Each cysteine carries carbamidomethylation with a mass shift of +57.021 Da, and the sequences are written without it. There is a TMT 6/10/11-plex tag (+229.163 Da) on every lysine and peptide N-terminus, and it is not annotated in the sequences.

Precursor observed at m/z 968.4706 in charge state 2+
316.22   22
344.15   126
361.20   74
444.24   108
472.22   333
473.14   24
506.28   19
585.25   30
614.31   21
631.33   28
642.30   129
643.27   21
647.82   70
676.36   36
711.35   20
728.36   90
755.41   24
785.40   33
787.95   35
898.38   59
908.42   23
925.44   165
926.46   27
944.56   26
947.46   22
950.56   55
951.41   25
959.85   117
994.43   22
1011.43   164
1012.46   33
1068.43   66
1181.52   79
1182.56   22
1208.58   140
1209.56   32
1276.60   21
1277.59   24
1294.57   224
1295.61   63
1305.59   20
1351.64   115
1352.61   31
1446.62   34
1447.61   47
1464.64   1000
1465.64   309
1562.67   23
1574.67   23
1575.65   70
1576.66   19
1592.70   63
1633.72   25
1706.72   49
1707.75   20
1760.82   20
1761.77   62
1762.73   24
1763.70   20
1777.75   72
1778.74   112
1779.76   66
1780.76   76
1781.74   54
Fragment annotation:
631.33,y7
728.36,y8 +P
785.40,y9 +G
898.38,y10 +P(ox)
1011.43,y11 +P(ox)
1068.43,y12 +G
1181.52,y13 +P(ox)
1294.57,y14 +P(ox)
647.82,y14 2+
1351.64,y15 +G
676.36,y15 2+
1464.64,y16 +P(ox)
1592.70,y17 +Q
344.15,b1 +N
472.22,b2 +Q
585.25,b3 +P(ox)
642.30,b4 +G
755.41,b5 +P(ox)
925.44,b7 +P(ox)G
1208.58,b10 +P(ox)P(ox)G
1305.59,b11 +P
1562.67,b14 +P(ox)GS
1633.72,b15 +A
1761.77,b17 +GA
711.35,y8-NH3
994.43,y11-NH3
1276.60,y14-H2O
1446.62,y16-H2O
1574.67,y17-H2O
1575.65,y17-NH3
908.42,b7-NH3
316.22,a1
444.24,a2
473.14,b2 13C
643.27,b4 13C
926.46,b7 13C
1012.46,y11 13C
1182.56,y13 13C
1209.56,b10 13C
1295.61,y14 13C
1352.61,y15 13C
1465.64,y16 13C
1576.66,y17-NH3 13C
1762.73,b17 13C
Shortlist:
  NQP(ox)GP(ox)P(ox)GP(ox)P(ox)GPP(ox)GSAGAR (75%)
Measured neutral mass: 1934.927 Da

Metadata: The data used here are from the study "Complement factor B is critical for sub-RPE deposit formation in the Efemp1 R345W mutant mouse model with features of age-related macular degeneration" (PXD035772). The sample comes from Mus musculus. The study tests whether alternative complement pathway factor B (Cfb) is needed for sub-RPE deposit formation in Efemp1 R345W knock-in mice, a model with features of age-related macular degeneration. Eye proteomes from aged mice of different genotypes were compared by TMT11 multiplexed quantitative proteomics. All runs are fractions of one pooled labelled sample. The protease used was trypsin. Fragment spectra were generated by CID and measured on Orbitrap Fusion Lumos. Fragment masses are of low resolution, good to about 0.5 m/z.